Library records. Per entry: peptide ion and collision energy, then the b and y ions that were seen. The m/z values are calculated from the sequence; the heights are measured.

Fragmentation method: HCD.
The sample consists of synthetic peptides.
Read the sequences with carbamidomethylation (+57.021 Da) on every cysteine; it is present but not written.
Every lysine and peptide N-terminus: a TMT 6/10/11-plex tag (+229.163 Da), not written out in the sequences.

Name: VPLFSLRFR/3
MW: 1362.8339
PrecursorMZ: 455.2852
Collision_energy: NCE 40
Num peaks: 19
175.12 23 y1
296.19 3 y4^2
322.19 11 y2
329.24 100 b1
339.71 3 y5^2
413.24 5 y6^2
426.29 11 b2
469.78 4 y7^2
478.29 1 y3
518.31 47 y8^2
521.83 2 b7^2
539.38 33 b3
591.37 1 y4
678.40 5 y5
686.44 5 b4
773.48 2 b5
825.47 7 y6
938.56 3 y7
1035.61 5 y8

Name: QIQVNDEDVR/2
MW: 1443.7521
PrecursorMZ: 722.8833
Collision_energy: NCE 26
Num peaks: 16
175.12 6 y1
274.19 100 y2
358.23 8 b1
389.21 4 y3
471.31 3 b2
518.26 16 y4
599.37 3 b3
698.44 7 b4
747.33 2 y6
812.48 2 b5
927.51 19 b6
974.45 3 y8
1056.55 3 b7
1087.54 7 y9
1171.58 91 b8
1270.65 7 b9

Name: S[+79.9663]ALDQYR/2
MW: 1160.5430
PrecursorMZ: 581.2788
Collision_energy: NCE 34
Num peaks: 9
175.12 14 y1
338.18 3 y2
397.17 5 b1
466.24 32 y3
581.27 100 y4
694.35 3 y5
696.32 9 b4
765.39 6 y6
824.38 3 b5

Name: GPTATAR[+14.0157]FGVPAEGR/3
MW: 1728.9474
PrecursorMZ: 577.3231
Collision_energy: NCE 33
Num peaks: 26
175.12 16 y1
232.14 100 y2
265.14 10 y5^2
287.19 10 b1
314.67 1 y6^2
432.22 2 y4
449.77 11 b7^2
485.29 3 b3
501.78 1 y9^2
523.30 3 b8^2
529.27 38 y5
537.30 3 y10^2
551.81 6 b9^2
556.33 11 b4
601.35 48 b10^2
623.34 2 y12^2
628.34 3 y6
649.87 2 b11^2
657.38 8 b5
673.86 1 y13^2
685.39 32 b12^2
722.39 12 y14^2
728.41 12 b6
749.91 96 b13^2
778.43 21 b14^2
832.43 17 y8

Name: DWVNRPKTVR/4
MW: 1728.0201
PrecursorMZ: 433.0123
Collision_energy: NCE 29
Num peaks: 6
175.12 20 y1
345.20 40 b1
415.28 80 y5^2
462.28 100 y9^3
518.98 20 b9^3
531.28 20 b2

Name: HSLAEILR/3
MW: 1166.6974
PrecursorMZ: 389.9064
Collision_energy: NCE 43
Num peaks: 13
175.12 68 y1
184.12 39 b1^2
227.63 15 b2^2
284.18 3 b3^2
288.20 21 y2
367.23 100 b1
401.29 26 y3
454.26 62 b2
530.33 18 y4
567.35 8 b3
601.37 29 y5
638.38 3 b4
714.45 2 y6

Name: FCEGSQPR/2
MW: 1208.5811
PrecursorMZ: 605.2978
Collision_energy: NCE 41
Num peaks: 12
175.12 60 y1
272.17 66 y2
377.24 48 b1
487.26 8 y4
537.27 51 b2
544.28 100 y5
666.31 53 b3
673.33 12 y6
723.33 74 b4
810.37 69 b5
833.36 59 y7
938.42 37 b6

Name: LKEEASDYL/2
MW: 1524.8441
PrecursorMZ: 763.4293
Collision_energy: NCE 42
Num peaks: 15
132.10 3 y1
295.17 6 y2
343.25 18 b1
479.80 44 b4^2
515.32 15 b5^2
558.84 13 b6^2
616.35 100 b7^2
697.88 3 b8^2
700.51 4 b2
829.55 4 b3
958.60 6 b4
1029.63 2 b5
1116.67 1 b6
1183.60 2 y8
1231.69 5 b7

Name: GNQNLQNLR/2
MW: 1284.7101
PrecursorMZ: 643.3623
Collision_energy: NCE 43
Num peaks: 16
175.12 100 y1
265.66 1 y4^2
287.19 22 b1
288.20 18 y2
379.22 6 y6^2
401.23 30 b2
402.25 15 y3
529.29 35 b3
530.30 16 y4
643.34 99 b4
756.42 17 b5
757.43 13 y6
884.48 9 b6
885.49 9 y7
998.52 6 b7
999.53 9 y8

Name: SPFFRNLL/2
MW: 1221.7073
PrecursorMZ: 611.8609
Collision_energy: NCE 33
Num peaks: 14
132.10 4 y1
245.19 8 y2
317.20 100 b1
359.23 3 y3
432.75 50 b5^2
453.76 5 y7^2
489.77 39 b6^2
515.33 2 y4
546.31 37 b7^2
561.32 44 b3
662.40 4 y5
708.39 27 b4
809.47 4 y6
906.52 72 y7